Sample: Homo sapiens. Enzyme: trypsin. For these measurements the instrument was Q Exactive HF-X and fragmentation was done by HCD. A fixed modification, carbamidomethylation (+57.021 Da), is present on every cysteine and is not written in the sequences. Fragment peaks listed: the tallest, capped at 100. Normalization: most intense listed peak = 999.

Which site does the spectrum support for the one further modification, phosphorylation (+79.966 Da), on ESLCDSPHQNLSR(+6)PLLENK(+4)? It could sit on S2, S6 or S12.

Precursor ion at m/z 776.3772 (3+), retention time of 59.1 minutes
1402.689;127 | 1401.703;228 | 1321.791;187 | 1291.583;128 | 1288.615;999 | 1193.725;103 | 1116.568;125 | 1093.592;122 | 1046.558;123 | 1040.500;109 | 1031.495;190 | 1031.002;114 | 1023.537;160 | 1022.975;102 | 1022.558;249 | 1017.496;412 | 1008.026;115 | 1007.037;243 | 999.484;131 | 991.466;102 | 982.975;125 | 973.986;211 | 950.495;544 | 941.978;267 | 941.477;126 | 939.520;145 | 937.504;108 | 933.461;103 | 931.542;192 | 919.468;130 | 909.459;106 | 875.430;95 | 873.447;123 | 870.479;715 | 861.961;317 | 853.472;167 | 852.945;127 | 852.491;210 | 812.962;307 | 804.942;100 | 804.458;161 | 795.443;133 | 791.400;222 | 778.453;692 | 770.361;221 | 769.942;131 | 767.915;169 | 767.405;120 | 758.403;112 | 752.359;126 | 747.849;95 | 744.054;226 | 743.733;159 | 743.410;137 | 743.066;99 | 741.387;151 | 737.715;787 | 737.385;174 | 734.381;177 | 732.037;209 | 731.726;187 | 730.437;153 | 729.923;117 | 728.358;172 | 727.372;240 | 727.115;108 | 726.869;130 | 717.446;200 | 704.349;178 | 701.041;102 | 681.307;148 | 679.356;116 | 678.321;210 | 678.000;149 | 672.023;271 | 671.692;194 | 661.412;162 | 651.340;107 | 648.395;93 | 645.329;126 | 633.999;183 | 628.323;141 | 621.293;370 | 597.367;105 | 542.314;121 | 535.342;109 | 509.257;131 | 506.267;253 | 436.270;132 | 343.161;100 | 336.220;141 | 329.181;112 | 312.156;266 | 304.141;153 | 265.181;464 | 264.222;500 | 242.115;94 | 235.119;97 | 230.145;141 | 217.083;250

Position of the modification: S6. Written out: ESLCDS(ph)PHQNLSR(+6)PLLENK(+4). It is S6, and not S2, that fits b2 at 217.083, y14^2 at 861.961 and y16^2 at 999.484. What is seen for y12^2 at 729.923, y13^2 at 778.453 and y11 at 1321.791 fits S6 and does not fit S12.

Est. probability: 99%
Peaks accounted for:
y2: 265.18
y6: 717.45
y10: 1193.73
y10^2: 597.37
y11: 1321.79
y12^2: 729.92
y13^2: 778.45
y14^2: 861.96
y15^2: 919.47
y16^2: 999.48
y17^3: 704.35
b2: 217.08
y13-NH3^2: 769.94
y14-H3PO4^2: 812.96
y14-H2O^2: 852.95
y15-H3PO4^2: 870.48
y16-H3PO4^2: 950.50
y17-H3PO4^2: 1007.04
b3-H2O: 312.16
b17-H3PO4^2: 982.98
b17-H2O^2: 1022.98